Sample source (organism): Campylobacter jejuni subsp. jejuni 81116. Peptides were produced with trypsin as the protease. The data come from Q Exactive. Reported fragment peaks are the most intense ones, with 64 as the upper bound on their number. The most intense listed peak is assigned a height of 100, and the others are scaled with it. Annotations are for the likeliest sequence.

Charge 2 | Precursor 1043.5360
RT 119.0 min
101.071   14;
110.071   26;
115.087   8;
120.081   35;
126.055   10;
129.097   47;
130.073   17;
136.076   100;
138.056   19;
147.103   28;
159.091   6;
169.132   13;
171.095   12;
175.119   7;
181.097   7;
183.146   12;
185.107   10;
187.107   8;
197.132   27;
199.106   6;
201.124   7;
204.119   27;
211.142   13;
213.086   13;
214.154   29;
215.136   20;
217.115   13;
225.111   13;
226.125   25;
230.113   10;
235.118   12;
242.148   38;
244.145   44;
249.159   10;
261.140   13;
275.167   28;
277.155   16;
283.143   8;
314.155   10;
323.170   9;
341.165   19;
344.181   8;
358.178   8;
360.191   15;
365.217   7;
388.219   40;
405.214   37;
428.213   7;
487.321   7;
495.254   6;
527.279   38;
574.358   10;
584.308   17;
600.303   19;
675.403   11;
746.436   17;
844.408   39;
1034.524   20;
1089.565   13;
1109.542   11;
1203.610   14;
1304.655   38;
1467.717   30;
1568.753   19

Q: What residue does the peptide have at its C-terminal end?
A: Lysine, symbol K.

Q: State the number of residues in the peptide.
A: Peptide length = 19 residues.

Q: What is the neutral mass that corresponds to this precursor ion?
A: Subtract 1.00728 from the m/z and multiply the result by 2: 2085.057 Da.

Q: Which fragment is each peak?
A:
  101.071 a1
  136.076 Imm-Y
  187.107 y2-17
  214.154 a2
  242.148 b2
  275.167 y3
  405.214 b3
  487.321 y5
  574.358 y6
  675.403 y7
  746.436 y8
  1034.524 parent-18^2
  1089.565 y11
  1203.610 y12
  1304.655 y13
  1467.717 y14
  1568.753 y15

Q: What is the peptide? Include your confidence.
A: QLYLTYTNEDVATSVIAGK
Match confidence: 98%
Other possibilities: none found

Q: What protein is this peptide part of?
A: Major outer membrane protein (porA, P80672), residues 111 to 129.